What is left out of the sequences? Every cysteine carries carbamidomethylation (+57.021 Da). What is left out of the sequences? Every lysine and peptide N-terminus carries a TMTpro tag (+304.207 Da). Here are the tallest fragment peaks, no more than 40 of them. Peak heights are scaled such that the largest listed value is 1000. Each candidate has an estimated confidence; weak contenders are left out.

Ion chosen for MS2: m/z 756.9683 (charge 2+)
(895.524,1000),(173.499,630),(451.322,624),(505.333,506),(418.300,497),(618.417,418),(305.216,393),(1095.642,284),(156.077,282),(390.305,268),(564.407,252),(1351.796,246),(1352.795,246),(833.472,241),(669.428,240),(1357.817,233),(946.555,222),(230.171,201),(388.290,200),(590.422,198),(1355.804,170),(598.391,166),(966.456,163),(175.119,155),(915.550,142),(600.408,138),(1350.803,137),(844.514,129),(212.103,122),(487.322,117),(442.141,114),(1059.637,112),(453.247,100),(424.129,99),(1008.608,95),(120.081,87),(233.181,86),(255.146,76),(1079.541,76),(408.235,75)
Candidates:
* ISLPEAFK, probability 99%
Formula: C59[13C]14H119N11[15N]4O18
Precursor mass error: +0.8 ppm
Share of listed intensity explained: 56%
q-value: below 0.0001
Species: Mus musculus
Ion assignments:
m/z 895.524: y5
m/z 451.322: y1
m/z 505.333: b2
m/z 418.300: b1
m/z 618.417: b3
m/z 305.216: whole tag
m/z 1095.642: y7
m/z 390.305: a1
m/z 669.428: y3
m/z 590.422: a3
m/z 598.391: y2
m/z 915.550: b6
m/z 600.408: b3-H2O
m/z 844.514: b5
m/z 487.322: b2-H2O
m/z 1008.608: y6
m/z 120.081: immonium F

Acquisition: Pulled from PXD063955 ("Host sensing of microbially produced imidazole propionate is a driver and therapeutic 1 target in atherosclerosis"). Derived from Mus musculus. Proteolytic enzyme: trypsin. MS/MS on Orbitrap Fusion, fragmentation by HCD.